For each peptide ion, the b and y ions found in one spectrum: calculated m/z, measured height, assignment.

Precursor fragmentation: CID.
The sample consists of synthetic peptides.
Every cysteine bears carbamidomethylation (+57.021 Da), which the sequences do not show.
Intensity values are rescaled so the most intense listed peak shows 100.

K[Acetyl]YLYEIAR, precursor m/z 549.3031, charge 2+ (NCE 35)
175.119 = 3 y1
246.156 = 8 y2
305.665 = 47 b4^2
334.176 = 36 b2
359.240 = 10 y3
447.260 = 39 b3
488.283 = 20 y4
610.324 = 6 b4
651.346 = 64 y5
739.366 = 5 b5
764.430 = 100 y6
852.450 = 4 b6
923.487 = 3 b7
927.493 = 9 y7

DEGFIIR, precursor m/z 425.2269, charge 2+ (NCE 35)
175.119 = 6 y1
245.077 = 54 b2
288.203 = 15 y2
302.098 = 15 b3
303.192 = 3 y5^2
367.713 = 2 y6^2
401.287 = 45 y3
449.167 = 21 b4
548.355 = 11 y4
562.251 = 9 b5
605.377 = 100 y5
675.335 = 4 b6

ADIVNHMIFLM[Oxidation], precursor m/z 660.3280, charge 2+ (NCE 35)
279.137 = 13 y2
300.155 = 1 b3
426.206 = 58 y3
513.267 = 1 b5
521.263 = 3 b9^2
539.290 = 3 y4
567.296 = 3 y9^2
577.805 = 5 b10^2
650.326 = 4 b6
670.330 = 2 y5
781.366 = 4 b7
807.389 = 1 y6
894.450 = 100 b8
921.432 = 4 y7
1020.501 = 3 y8
1041.519 = 27 b9
1154.603 = 36 b10

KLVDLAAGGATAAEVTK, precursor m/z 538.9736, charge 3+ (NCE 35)
228.644 = 3 b4^2
242.186 = 2 b2
248.160 = 11 y2
320.705 = 8 b6^2
341.255 = 3 b3
347.229 = 14 y3
356.224 = 22 b7^2
360.200 = 25 y7^2
384.734 = 17 b8^2
395.719 = 6 y8^2
413.245 = 25 b9^2
424.230 = 5 y9^2
448.764 = 39 b10^2
452.740 = 31 y10^2
456.282 = 9 b4
476.271 = 39 y4
488.259 = 9 y11^2
499.287 = 91 b11^2
523.777 = 8 y12^2
547.309 = 100 y5
569.366 = 17 b5
570.325 = 50 b13^2
580.320 = 2 y13^2
618.346 = 75 y6
634.846 = 12 b14^2
637.833 = 5 y14^2
640.403 = 69 b6
684.380 = 38 b15^2
687.367 = 11 y15^2
711.440 = 47 b7
719.393 = 67 y7
734.904 = 97 b16^2
743.909 = 3 y16^2
768.461 = 30 b8
790.430 = 8 y8
825.483 = 22 b9
847.452 = 6 y9
896.520 = 20 b10
904.473 = 6 y10

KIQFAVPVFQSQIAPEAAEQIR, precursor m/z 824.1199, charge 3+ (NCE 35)
288.203 = 1 y2
416.262 = 3 y3
457.241 = 18 y8^2
492.759 = 8 y9^2
545.304 = 7 y4
549.301 = 1 y10^2
579.837 = 2 b10^2
588.350 = 6 b5
613.330 = 2 y11^2
616.341 = 8 y5
623.353 = 3 b11^2
656.846 = 3 y12^2
687.419 = 66 b6
720.876 = 4 y13^2
743.924 = 69 b13^2
779.443 = 93 b14^2
784.472 = 1 b7
794.410 = 4 y14^2
816.421 = 4 y7
883.540 = 8 b8
892.471 = 38 y16^2
913.474 = 100 y8
928.009 = 11 b17^2
942.005 = 4 y17^2
963.528 = 9 b18^2
977.523 = 2 y18^2
984.511 = 64 y9
1028.049 = 3 b19^2
1030.608 = 4 b9
1051.057 = 2 y19^2
1092.078 = 8 b20^2
1097.595 = 15 y10
1115.087 = 1 y20^2
1148.620 = 18 b21^2
1158.667 = 4 b10
1225.654 = 2 y11
1245.699 = 2 b11
1312.686 = 2 y12
1373.758 = 2 b12
1486.842 = 3 b13
1557.879 = 6 b14